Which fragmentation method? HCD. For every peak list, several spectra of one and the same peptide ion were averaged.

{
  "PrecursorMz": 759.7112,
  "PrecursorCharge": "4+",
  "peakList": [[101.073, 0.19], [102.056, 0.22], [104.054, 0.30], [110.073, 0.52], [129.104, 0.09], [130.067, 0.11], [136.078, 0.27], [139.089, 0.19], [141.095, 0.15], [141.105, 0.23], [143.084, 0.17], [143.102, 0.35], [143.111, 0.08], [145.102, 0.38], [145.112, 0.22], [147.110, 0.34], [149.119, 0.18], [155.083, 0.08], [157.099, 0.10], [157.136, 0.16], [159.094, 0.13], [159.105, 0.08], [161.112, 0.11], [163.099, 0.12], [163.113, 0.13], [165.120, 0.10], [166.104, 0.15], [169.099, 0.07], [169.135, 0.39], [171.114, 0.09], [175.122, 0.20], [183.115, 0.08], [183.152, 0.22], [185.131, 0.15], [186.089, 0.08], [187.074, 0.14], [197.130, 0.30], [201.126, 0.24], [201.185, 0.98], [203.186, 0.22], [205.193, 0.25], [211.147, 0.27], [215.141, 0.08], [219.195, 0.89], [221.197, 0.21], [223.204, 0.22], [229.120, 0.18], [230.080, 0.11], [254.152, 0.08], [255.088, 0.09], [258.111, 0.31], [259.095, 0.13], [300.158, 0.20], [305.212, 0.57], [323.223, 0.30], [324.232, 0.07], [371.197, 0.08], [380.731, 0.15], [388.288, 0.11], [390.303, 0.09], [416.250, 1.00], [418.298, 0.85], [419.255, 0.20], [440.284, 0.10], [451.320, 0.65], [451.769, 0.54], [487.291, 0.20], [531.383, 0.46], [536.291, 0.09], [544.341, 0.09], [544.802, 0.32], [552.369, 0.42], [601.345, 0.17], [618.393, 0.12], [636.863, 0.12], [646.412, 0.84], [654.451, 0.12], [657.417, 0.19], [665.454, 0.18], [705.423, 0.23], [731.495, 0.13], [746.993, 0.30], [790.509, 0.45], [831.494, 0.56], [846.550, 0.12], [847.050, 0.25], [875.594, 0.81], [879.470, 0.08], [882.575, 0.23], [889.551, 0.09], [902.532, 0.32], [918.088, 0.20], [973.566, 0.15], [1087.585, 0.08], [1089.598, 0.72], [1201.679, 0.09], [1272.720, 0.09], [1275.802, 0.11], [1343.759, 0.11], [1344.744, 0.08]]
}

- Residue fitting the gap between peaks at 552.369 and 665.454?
  The observed gap, 113.085, agrees with the residue mass of leucine or isoleucine (L/I), 113.084.

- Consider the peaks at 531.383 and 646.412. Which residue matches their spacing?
  The spacing of 115.029 matches aspartate (D), whose residue mass is 115.027.

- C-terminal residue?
  Lysine, written K.

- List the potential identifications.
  {"[iTRAQ8plex]-LLDNAAADLAAISGQK[iTRAQ8plex]PLITK[iTRAQ8plex]": "firm, 99%"}

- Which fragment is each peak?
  {"b1": 418.298, "b3": 646.412, "y5": 875.594, "y1": 451.320, "tag ion": 305.212, "b5": 831.494, "b2": 531.383, "y9++": 790.509, "y2": 552.369, "b6": 902.532, "internal AAD": 258.111, "y8++": 746.993, "y10++": 847.050, "y11++": 882.575, "internal SGQK[iTRAQ8plex]": 705.423, "y12++": 918.088, "internal ADL": 300.158, "imm(Q)": 101.073, "y3": 665.454, "b7": 973.566, "internal GQK[iTRAQ8plex]": 618.393, "y6++": 654.451, "b11": 1343.759, "b9": 1201.679, "b10": 1272.720, "a1": 390.303, "b11 iso1": 1344.744, "internal AADL": 371.197, "internal PLI": 324.232}

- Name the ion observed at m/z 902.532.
  m/z: 902.532 | Ion: b6 | Description: the first 6 residues (LLDNAA), charge 1+

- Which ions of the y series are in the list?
  y1, y2, y3, y5, y6, y8, y9, y10, y11 and y12.

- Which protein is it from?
  Large ribosomal subunit protein uL5 (rplE, P62399), residues 49 to 69.